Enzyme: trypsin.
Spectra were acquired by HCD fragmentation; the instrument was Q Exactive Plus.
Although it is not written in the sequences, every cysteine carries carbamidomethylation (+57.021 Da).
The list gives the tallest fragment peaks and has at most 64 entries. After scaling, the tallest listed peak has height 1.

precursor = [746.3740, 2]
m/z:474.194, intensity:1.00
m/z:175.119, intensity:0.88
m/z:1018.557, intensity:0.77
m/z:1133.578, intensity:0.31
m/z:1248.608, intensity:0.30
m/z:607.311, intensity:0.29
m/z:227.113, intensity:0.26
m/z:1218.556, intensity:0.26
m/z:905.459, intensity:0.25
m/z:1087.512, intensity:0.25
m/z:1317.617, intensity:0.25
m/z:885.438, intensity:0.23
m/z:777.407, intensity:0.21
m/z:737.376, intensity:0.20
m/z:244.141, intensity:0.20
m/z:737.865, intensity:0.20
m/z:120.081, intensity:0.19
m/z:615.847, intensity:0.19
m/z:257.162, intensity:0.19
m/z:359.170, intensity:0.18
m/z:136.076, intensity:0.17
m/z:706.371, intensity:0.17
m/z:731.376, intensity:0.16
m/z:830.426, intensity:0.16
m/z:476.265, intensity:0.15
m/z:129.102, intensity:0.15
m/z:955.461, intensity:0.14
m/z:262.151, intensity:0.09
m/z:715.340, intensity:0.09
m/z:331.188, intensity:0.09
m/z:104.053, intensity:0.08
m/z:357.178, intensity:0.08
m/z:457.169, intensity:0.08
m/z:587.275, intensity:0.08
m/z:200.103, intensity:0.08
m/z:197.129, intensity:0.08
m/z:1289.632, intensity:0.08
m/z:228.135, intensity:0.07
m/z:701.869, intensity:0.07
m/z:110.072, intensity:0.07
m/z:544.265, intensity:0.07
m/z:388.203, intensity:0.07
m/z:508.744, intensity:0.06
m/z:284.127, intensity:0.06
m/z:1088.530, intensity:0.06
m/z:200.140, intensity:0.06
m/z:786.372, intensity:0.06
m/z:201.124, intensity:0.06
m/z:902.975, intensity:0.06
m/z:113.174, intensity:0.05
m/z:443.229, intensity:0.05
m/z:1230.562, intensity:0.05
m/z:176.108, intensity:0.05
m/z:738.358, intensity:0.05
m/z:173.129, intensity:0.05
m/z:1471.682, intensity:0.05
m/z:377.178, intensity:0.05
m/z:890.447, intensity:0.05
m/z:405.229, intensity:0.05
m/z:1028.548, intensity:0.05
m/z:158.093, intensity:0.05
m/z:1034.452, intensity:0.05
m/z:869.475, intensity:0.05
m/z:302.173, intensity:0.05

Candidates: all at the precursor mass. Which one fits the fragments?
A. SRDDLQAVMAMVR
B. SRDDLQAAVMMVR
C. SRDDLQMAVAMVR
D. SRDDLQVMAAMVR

SRDDLQAVMAMVR, listed as A. Matched b and y ions by option: 23 for A, 18 for B, 18 for C and 18 for D.

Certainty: 99%
Peaks accounted for: 104.053 (immonium M), 158.093 (y1-NH3+), 175.119 (y1+), 200.103 (int. QA), 227.113 (b2-NH3+), 244.141 (b2+), 257.162 (y2-NH3+), 357.178 (int. DLQ), 359.170 (b3+), 388.203 (y3-NH3+), 405.229 (y3+), 443.229 (b8++), 457.169 (b4-NH3+), 474.194 (b4+), 476.265 (y4+), 508.744 (b9++), 544.265 (b10++), 587.275 (b5+), 607.311 (y5+), 706.371 (y6+), 715.340 (b6+), 737.376 (precursor-H2O++), 737.865 (precursor-NH3++), 777.407 (y7+), 786.372 (b7+), 885.438 (b8+), 905.459 (y8+), 1018.557 (y9+), 1087.512 (b10+), 1133.578 (y10+), 1218.556 (b11+), 1248.608 (y11+), 1289.632 (a12+), 1317.617 (b12+)